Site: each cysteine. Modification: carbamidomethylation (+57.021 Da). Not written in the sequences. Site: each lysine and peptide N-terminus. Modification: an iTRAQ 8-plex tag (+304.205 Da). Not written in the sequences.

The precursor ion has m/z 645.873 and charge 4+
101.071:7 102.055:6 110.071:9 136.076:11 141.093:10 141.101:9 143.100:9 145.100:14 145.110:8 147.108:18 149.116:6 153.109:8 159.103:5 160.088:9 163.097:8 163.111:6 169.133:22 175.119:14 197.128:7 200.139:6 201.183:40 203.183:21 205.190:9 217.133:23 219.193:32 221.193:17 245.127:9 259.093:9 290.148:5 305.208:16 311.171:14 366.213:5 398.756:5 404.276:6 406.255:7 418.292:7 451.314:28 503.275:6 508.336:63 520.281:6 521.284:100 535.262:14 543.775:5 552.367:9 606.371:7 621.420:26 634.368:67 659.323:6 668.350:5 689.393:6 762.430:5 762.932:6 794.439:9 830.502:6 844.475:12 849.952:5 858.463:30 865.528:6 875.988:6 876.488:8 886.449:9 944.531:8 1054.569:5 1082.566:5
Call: TDIPVNIYRPNQPFIGK, confident
Monoisotopic mass: 2579.4685 Da
Matched intensity: 55%
Cleavages seen: 11 of 16
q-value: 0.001
From protein: Ferredoxin--NADP reductase (petH, B0JT35)
Protein's organism: Microcystis aeruginosa
Order not shown by the fragments: P4-V5, Y8-N11, P13-F14
Ion assignments:
m/z 101.071: imm Q
m/z 136.076: imm Y
m/z 169.133: PV-CO internal
m/z 197.128: PV internal
m/z 217.133: PF-CO internal
m/z 245.127: PF internal
m/z 305.208: intact tag
m/z 311.171: PVN internal
m/z 406.255: b1+
m/z 451.314: y1+
m/z 503.275: b2-H2O+
m/z 508.336: y2+
m/z 521.284: b2+
m/z 606.371: a3+
m/z 621.420: y3+
m/z 634.368: b3+
m/z 762.430: y10++
m/z 762.932: y10++ isotope
m/z 794.439: b11++
m/z 849.952: b12-NH3++
m/z 858.463: b12++
m/z 875.988: y12++
m/z 876.488: y12++ isotope
m/z 944.531: b6+

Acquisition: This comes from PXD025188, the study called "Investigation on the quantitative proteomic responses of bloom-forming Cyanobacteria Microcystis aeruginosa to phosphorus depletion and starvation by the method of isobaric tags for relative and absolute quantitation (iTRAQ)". The material is from Microcystis aeruginosa. Recorded for this sample: strain: FACHB-905; material: cells; medium: BG-11 with varied phosphorus; time: 7 days; mixed conditions: phosphorus 5.4 mg/L (2 replicates), 0.054 mg/L (3 replicates), 0 mg/L (3 replicates); fraction: SCX fraction 10. The digest was prepared with trypsin. Fragment spectra were generated by HCD and measured on Q Exactive HF.